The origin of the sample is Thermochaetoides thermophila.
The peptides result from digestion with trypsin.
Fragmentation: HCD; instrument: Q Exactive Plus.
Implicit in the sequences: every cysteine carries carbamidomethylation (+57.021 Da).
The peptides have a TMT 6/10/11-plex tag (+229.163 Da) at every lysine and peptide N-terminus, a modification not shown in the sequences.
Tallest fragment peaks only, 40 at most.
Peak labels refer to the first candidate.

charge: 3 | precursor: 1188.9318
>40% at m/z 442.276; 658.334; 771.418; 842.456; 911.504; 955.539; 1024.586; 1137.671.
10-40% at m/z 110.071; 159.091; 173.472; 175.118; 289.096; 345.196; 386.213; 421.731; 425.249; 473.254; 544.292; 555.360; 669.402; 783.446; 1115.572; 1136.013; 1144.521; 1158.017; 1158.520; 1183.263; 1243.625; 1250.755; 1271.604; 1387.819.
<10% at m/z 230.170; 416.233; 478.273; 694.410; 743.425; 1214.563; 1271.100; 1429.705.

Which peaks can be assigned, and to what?
imm. H at 110.07; imm. W at 159.09; y1 at 175.12; whole tag at 230.17; internal-CQ at 289.10; b1 at 345.20; b2 at 416.23; y4-NH3 at 425.25; y4 at 442.28; b3 at 473.25; internal-NHLL at 478.27; b4 at 544.29; y5 at 555.36; b5 at 658.33; y6 at 669.40; y12²⁺ at 694.41; a6 at 743.43; b6 at 771.42; y7 at 783.45; b7 at 842.46; y8 at 911.50; b8 at 955.54; y9 at 1024.59; b9 at 1115.57; y10 at 1137.67; b19²⁺ at 1158.02; b19²⁺ 13C at 1158.52; p-NH3³⁺ at 1183.26; b20²⁺ at 1214.56; b10 at 1243.63; y11 at 1250.76; b21²⁺ at 1271.10; b21²⁺ 13C at 1271.60; y12 at 1387.82; b11 at 1429.71

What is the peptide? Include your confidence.
1. DAGANLAICQWGFDDEANHLLLQNNLPAVR (99%)

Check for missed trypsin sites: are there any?
Missed sites: 0.

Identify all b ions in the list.
b1, b2, b3, b4, b5, b6, b7, b8, b9, b10, b11, b19, b20 and b21.

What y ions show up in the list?
y1, y4, y5, y6, y7, y8, y9, y10, y11 and y12.

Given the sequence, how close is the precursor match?
The deviation from the calculated m/z of 1188.9334 is -1.3 ppm.